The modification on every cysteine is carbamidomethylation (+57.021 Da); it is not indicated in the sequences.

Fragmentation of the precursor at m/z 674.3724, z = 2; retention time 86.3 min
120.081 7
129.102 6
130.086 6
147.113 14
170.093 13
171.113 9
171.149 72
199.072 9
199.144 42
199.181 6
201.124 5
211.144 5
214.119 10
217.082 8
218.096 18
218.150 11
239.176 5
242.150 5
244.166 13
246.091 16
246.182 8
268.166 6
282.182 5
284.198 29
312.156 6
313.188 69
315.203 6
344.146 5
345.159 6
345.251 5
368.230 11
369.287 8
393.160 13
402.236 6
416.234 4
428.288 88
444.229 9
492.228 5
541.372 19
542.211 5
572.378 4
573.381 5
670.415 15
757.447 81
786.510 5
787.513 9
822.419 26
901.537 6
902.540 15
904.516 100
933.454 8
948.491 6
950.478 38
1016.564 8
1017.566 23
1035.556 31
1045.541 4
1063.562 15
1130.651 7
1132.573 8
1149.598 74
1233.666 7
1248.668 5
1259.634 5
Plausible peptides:
1. VVNMFSELPLAK - 0.99
PTMs: none
Formula: C62H102N14O17S
Precursor mass error: +2.5 ppm
Matched intensity: 69%
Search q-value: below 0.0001
Species: Cricetulus griseus
Observed mass: 1346.730 Da
Order not fixed by the main ion series: P9-L10
Annotated peaks: 120.081 [imm F]; 129.102 [y1-H2O]; 130.086 [y1-NH3]; 147.113 [y1]; 171.149 [a2]; 199.072 [int. SE-H2O]; 199.144 [b2]; 201.124 [y2-NH3]; 211.144 [int. LP]; 214.119 [int. VN]; 217.082 [int. SE]; 218.096 [int. NM-CO]; 218.150 [y2]; 246.091 [int. NM]; 282.182 [int. PLA]; 313.188 [b3]; 345.159 [int. VNM]; 393.160 [int. NMF]; 416.234 [a4]; 428.288 [y4]; 444.229 [b4]; 492.228 [int. VNMF]; 541.372 [y5]; 670.415 [y6]; 757.447 [y7]; 904.516 [y8]; 1035.556 [y9]; 1132.573 [y10-NH3]; 1149.598 [y10]; 1248.668 [y11]
Probable second peptide in the scan: IGLIQFCLSAPK, charge 2, m/z 673.88; its peaks: 171.113 [b2]; 244.166 [y2]; 284.198 [b3]; 315.203 [y3]; 402.236 [y4]; 822.419 [y7]; 950.478 [y8]; 1063.562 [y9]; 1233.666 [y11]

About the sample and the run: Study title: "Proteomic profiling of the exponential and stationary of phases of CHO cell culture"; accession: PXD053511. The biological source of the sample is Cricetulus griseus. Experimental condition: strain: CHO-K1GS (non-antibody producing); material: cell pellet; medium: CD FortiCHO with 4 mM L-glutamine; treatment: cycloheximide before harvest; dose: 100 µg/ml for 5 min; time: 96 h (exponential phase). Protease for the digest: trypsin. Measured on Orbitrap Eclipse (HCD).